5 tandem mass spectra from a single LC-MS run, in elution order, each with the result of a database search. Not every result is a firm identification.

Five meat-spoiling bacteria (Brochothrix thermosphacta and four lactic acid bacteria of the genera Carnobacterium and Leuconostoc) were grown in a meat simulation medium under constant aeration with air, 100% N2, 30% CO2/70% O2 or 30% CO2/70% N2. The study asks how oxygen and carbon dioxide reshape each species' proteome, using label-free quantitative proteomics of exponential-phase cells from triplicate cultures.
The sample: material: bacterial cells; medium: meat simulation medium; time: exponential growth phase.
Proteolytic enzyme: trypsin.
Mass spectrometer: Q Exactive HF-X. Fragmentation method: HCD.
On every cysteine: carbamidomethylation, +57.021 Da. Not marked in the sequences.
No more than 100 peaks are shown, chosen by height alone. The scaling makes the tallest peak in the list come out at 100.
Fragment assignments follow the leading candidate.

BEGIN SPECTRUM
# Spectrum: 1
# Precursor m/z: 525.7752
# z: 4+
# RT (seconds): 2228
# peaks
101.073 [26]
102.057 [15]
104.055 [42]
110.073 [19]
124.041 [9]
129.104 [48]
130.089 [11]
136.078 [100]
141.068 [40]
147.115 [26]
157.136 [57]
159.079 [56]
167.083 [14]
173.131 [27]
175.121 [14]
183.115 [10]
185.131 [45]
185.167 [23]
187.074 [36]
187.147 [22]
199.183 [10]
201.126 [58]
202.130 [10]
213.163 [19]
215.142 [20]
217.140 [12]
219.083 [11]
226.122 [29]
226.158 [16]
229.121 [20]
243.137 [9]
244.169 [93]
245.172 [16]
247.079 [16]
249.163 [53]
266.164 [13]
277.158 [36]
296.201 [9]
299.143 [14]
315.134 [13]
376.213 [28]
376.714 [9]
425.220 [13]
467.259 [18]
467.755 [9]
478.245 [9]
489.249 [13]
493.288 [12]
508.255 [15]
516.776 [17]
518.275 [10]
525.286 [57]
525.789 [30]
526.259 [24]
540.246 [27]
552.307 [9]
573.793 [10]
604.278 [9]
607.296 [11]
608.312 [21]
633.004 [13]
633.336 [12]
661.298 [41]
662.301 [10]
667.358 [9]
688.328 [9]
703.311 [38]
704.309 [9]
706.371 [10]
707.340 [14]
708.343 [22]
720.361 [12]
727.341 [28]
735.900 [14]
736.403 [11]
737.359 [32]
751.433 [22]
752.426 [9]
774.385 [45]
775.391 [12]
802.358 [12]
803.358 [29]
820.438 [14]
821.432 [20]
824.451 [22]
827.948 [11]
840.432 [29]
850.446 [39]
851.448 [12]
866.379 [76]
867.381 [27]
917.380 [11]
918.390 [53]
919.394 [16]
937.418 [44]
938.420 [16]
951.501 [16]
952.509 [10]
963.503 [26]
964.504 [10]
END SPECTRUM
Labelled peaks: 147.115 (y(1)) | 244.169 (y(2)) | 376.213 (y(6) 2+) | 963.503 (y(8)) | 735.900 (y(12) 2+) | 552.307 (y(14) 3+) | 187.074 (b(2)) | 315.134 (b(3)) | 129.104 (y(1)-H2O) | 130.089 (y(1)-NH3) | 226.158 (y(2)-H2O) | 159.079 (a(2)) | 101.073 (imm. Q) | 102.057 (imm. E) | 104.055 (imm. M) | 110.073 (imm. H) | 245.172 (y(2) 13C) | 376.714 (y(6) 2+ 13C) | 736.403 (y(12) 2+ 13C) | 964.504 (y(8) 13C)
Proposed sequence: GEQMAILEHKPN(deam)HQLEPK
Posterior probability: 95%
Lower-ranked matches: n/a
PTMs: deamidation on N12 | From protein: DUF1269 domain-containing protein (RAK27_15400, A0AAW9K2E5) | Order not shown by the fragments: G1-E2, A5-I6, L7-K10, P11-N12, H13-E16

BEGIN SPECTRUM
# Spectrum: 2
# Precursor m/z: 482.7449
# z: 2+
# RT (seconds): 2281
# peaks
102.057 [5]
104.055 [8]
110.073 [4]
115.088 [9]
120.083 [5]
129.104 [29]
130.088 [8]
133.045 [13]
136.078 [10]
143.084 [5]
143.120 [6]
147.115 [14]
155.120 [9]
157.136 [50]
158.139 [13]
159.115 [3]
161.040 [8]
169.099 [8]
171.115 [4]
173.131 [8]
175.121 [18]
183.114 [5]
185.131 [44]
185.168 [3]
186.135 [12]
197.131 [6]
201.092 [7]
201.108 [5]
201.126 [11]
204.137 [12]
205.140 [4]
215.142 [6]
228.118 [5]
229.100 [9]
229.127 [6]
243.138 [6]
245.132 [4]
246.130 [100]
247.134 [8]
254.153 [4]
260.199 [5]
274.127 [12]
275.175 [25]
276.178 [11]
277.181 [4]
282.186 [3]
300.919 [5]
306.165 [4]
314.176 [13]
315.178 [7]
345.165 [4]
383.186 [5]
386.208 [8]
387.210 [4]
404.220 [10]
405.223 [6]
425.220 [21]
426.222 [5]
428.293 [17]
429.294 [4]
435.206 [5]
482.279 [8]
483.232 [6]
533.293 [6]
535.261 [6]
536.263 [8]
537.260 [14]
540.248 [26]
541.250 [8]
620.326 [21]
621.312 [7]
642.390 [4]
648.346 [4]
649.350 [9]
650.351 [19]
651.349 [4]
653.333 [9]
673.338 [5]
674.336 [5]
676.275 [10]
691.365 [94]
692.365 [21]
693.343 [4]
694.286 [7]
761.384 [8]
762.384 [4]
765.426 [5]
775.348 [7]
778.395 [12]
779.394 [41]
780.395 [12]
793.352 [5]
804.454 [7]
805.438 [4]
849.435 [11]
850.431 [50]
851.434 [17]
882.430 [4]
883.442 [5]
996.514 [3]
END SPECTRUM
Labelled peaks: 175.121 (y(1)) | 306.165 (y(2)) | 533.293 (y(4)) | 620.326 (y(5)) | 691.365 (y(6)) | 804.454 (y(7)) | 274.127 (b(2)) | 345.165 (b(3)) | 133.045 (a(1)) | 246.130 (a(2)) | 386.208 (IASN internal) | 104.055 (imm. M) | 247.134 (a(2) 13C) | 387.210 (IASN internal 13C) | 692.365 (y(6) 13C)
Proposed sequence: CIASNIMR
Posterior probability: 99%
Lower-ranked matches: n/a
PTMs: only the fixed ones | From protein: Ribonuclease J (rnj, A0AAW9K6W0) | Order not shown by the fragments: N5-I6

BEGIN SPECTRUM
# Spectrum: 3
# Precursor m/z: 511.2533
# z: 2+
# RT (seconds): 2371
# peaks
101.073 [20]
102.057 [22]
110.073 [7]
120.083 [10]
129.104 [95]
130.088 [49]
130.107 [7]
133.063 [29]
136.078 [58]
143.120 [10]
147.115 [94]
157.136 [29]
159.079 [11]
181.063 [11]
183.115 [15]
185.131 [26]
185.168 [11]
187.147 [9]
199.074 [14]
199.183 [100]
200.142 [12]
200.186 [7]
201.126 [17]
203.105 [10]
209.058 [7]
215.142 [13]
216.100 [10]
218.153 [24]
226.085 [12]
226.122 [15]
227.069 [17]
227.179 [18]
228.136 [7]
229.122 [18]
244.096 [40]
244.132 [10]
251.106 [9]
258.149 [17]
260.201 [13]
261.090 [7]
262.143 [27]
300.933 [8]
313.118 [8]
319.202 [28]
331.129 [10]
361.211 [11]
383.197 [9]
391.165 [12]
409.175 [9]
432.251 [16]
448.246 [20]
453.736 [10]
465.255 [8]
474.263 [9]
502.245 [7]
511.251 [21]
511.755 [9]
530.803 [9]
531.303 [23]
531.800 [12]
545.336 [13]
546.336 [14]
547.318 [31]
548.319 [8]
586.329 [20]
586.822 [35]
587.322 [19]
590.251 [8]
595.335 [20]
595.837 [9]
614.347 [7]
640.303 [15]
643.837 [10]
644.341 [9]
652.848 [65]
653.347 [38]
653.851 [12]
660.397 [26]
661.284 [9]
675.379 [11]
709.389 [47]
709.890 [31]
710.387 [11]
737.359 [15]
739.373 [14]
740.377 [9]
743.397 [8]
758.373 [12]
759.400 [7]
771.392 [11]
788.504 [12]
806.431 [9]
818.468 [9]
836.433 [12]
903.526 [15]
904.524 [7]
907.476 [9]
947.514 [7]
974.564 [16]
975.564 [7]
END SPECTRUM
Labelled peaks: 147.115 (y(1)) | 262.143 (y(2)) | 361.211 (y(3)) | 432.251 (y(4)) | 545.336 (y(5)) | 743.397 (y(7)) | 453.736 (y(8) 2+) | 590.251 (b(5)) | 661.284 (b(6)) | 129.104 (y(1)-H2O) | 130.088 (y(1)-NH3) | 244.132 (y(2)-H2O) | 261.090 (b(2)-H2O) | 251.106 (a(2)) | 502.245 (prec-H2O 2+) | 511.251 (prec 2+) | 383.197 (TD(-h2o)LA internal) | 136.078 (imm. Y) | 130.107 (y(1)-H2O 13C) | 511.755 (prec 2+ 13C)
Proposed sequence: DYTD(-h2o)LAVDK
Posterior probability: 45%
Lower-ranked matches: DYT(-h2o)DLAVDK (confidence 35%); D(-h2o)YTDLAVDK (confidence 10%)
These differ only in where the modification sits.
From protein: YtxH domain-containing protein (RAK27_06805, A0AAW9K207)

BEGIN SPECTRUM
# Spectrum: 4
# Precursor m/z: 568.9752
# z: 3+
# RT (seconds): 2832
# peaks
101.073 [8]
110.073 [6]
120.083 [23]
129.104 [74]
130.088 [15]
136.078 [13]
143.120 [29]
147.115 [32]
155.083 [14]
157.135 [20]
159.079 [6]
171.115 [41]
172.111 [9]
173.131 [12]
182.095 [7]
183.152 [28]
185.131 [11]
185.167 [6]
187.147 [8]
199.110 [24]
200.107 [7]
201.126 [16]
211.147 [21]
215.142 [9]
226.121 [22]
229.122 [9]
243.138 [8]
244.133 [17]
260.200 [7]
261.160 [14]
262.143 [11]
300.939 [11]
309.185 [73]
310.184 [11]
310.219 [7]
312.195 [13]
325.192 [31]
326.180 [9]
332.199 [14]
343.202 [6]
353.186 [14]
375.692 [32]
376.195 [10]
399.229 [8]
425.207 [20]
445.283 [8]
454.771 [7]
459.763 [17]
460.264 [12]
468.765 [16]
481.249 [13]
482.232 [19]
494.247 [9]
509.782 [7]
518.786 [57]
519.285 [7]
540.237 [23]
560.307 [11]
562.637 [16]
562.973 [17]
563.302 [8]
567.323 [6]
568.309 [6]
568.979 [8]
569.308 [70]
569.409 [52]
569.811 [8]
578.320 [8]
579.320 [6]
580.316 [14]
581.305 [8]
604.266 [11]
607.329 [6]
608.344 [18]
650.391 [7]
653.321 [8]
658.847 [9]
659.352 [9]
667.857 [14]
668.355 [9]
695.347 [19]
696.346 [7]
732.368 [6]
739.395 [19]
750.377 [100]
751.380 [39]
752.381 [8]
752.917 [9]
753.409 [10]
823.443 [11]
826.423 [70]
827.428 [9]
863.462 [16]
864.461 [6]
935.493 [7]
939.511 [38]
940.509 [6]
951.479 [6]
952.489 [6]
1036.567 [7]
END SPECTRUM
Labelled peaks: 147.115 (y(1)) | 262.143 (y(2)) | 425.207 (y(3)) | 540.237 (y(4)) | 653.321 (y(5)) | 750.377 (y(6)) | 375.692 (y(6) 2+) | 863.462 (y(7)) | 667.857 (y(11) 2+) | 200.107 (b(2)) | 129.104 (y(1)-H2O) | 130.088 (y(1)-NH3) | 244.133 (y(2)-H2O) | 732.368 (y(6)-H2O) | 658.847 (y(11)-H2O 2+) | 182.095 (b(2)-H2O) | 353.186 (b(4)-NH3) | 481.249 (b(5)-H2O) | 482.232 (b(5)-NH3) | 580.316 (b(6)-H2O) | 581.305 (b(6)-NH3) | 695.347 (b(7)-H2O) | 823.443 (b(8)-H2O) | 468.765 (b(9)-H2O 2+) | 101.073 (a(1)) | 172.111 (a(2)) | 562.637 (prec-H2O 3+) | 343.202 (VDK internal) | 399.229 (GIEV internal) | 604.266 (PIDYD internal) | 136.078 (imm. Y) | 376.195 (y(6) 2+ 13C) | 562.973 (prec-H2O 3+ 13C) | 563.302 (prec-H2O 3+ 13C2) | 659.352 (y(11)-H2O 2+ 13C) | 668.355 (y(11) 2+ 13C) | 696.346 (b(7)-H2O 13C) | 751.380 (y(6) 13C) | 752.381 (y(6) 13C2) | 864.461 (y(7) 13C)
Proposed sequence: QAGIEVDKLPIDYDK with an M+1 precursor
Posterior probability: 99%
Lower-ranked matches: n/a
PTMs: none | From protein: ABC transporter ATP-binding protein (RAK27_01380, A0AAW9JUH4) | Order not shown by the fragments: Q1-A2, G3-I4, E5-K8

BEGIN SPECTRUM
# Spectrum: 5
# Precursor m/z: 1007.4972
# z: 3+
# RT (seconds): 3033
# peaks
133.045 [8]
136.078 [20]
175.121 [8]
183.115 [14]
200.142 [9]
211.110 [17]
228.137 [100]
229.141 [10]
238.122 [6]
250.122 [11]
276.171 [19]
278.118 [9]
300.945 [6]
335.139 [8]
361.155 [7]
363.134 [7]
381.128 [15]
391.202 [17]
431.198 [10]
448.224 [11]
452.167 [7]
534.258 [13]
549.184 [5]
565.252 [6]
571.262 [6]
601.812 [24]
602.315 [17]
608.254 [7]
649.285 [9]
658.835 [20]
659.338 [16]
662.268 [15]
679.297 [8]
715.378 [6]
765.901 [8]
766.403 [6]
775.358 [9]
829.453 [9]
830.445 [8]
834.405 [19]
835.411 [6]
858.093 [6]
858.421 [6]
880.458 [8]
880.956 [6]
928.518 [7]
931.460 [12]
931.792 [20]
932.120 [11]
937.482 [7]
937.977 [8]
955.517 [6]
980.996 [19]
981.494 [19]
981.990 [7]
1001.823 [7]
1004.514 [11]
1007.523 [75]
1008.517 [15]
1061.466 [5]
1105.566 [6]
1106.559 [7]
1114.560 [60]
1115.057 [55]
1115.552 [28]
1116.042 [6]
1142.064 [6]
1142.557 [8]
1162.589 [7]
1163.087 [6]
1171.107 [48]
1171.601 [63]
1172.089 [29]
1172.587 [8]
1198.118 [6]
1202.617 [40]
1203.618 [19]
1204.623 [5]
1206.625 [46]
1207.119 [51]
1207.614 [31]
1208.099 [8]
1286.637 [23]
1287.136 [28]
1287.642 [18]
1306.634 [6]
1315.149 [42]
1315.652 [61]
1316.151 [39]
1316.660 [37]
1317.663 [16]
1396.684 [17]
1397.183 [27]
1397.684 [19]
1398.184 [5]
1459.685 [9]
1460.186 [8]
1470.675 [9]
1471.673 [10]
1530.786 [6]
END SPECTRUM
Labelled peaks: none
Proposed sequence: unidentified